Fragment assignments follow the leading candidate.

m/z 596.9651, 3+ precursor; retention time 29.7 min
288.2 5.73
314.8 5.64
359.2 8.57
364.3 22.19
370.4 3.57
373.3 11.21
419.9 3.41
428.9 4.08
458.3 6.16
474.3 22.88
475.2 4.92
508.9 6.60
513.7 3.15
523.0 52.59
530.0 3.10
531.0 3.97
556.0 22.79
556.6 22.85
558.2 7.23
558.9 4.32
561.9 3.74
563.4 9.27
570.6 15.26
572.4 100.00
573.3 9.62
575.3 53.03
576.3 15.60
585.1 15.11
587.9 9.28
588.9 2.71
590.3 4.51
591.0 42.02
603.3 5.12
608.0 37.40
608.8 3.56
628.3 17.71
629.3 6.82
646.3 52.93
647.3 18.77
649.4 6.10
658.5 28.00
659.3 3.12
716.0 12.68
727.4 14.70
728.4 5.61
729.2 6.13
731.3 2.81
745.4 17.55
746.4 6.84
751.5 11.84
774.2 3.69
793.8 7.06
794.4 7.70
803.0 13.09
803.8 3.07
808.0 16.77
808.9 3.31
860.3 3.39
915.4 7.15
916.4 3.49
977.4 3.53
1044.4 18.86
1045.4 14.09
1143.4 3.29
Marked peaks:
288.2  y2 +LR
359.2  y3 +A
474.3  y4 +D
575.3  y5 +T
646.3  y6 +A
745.4  y7 +V
373.3  y7^2
531.0  y9^2 +WE
803.0  y14^2
370.4  b4
729.2  b7 +DED
915.4  b8 +W
458.3  b8^2
1044.4  b9 +E
523.0  b9^2
1143.4  b10 +V
572.4  b10^2
608.0  b11^2 +A
658.5  b12^2 +T
716.0  b13^2 +D
751.5  b14^2 +A
808.0  b15^2 +L
628.3  y6-H2O
727.4  y7-H2O
563.4  b10-H2O^2
591.0  parent-H2O^3
475.2  y4 13C
576.3  y5 13C
647.3  y6 13C
746.4  y7 13C
916.4  b8 13C
1045.4  b9 13C
Best match: AIGKDEDWEVATDALR (99%)
PTMs: none
Chemical formula: C77H121N21O28
Calculated mass: 1787.8690 Da
Error: +2.5 ppm
Explained intensity: 74%
Bond coverage: 11 of 15
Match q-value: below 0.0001

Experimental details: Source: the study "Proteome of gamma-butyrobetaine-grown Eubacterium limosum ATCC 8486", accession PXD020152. organism=Eubacterium limosum. The sample: strain: ATCC 8486; genome: CP019962.1; material: cells; treatment: gamma-butyrobetaine as growth substrate; dose: 50 mM; medium: defined anaerobic low salt medium. The protease here was trypsin. Source instrument: Orbitrap Fusion. MS2 resolution: low (0.5 m/z tolerance).